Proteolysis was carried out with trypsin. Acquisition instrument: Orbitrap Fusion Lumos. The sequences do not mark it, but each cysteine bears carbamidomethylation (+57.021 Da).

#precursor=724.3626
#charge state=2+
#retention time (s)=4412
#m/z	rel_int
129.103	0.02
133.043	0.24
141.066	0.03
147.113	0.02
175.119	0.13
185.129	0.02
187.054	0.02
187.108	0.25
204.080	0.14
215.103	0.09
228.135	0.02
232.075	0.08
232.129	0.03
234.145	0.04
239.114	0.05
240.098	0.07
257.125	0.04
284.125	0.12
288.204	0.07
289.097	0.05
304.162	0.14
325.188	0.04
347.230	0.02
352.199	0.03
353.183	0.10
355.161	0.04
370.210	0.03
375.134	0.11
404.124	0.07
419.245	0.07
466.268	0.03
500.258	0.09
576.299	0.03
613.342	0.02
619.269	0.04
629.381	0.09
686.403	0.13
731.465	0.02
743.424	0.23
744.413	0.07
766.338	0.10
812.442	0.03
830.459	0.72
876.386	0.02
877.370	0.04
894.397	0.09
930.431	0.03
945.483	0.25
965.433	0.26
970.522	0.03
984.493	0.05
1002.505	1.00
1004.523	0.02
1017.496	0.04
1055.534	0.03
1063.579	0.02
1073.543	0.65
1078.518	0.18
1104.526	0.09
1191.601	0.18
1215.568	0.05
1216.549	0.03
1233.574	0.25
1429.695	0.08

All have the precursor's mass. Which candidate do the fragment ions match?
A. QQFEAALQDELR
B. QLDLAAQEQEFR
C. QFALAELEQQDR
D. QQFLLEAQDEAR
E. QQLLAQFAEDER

E.

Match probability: 0.99
Ions assigned:
175.119,y1
304.162,y2
619.269,y5
766.338,y6
894.397,y7
965.433,y8
1078.518,y9
1191.601,y10
257.125,b2
370.210,b3
876.386,y7-18
877.370,y7-17
239.114,b2-18
240.098,b2-17
352.199,b3-18
353.183,b3-17
466.268,b4-17